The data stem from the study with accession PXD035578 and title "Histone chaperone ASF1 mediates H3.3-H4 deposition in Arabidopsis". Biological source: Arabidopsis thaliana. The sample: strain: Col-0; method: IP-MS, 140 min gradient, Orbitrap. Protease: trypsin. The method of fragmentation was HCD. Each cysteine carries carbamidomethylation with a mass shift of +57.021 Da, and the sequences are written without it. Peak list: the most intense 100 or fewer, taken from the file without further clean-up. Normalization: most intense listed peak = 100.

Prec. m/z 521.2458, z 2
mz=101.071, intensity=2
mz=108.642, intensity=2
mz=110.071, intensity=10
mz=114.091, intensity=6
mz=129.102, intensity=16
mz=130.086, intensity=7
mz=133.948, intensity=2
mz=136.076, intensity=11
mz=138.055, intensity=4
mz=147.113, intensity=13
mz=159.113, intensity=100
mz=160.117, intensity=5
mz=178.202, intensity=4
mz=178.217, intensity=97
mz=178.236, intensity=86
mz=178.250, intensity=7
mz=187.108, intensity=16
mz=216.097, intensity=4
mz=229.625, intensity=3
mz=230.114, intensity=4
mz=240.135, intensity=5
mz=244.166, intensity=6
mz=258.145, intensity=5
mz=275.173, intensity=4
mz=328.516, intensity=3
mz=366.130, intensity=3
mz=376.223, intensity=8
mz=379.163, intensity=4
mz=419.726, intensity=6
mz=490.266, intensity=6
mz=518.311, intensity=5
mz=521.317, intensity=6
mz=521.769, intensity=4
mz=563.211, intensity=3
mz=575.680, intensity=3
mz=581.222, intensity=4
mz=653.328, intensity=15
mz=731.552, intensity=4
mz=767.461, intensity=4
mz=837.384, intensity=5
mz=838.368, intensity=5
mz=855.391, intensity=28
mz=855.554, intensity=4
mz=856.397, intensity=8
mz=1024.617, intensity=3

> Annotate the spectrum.
a_2 = 159.113, y_7 = 855.391, b_2 = 187.108, y_1-18 = 129.102, y_5 = 653.328, y_1 = 147.113, imm Y = 136.076, y_7 M+1 = 856.397, y_3 = 376.223, y_1-17 = 130.086, y_4 = 490.266, a_2 M+1 = 160.117, y_7-17 = 838.368, y_2-17 = 258.145, y_7-18 = 837.384, int YNT = 379.163, y_2 = 275.173, int TQ = 230.114, int NT = 216.097, int SDY = 366.130, imm Q = 101.071

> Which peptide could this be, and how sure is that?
{"SVSDYNTQK": 0.99}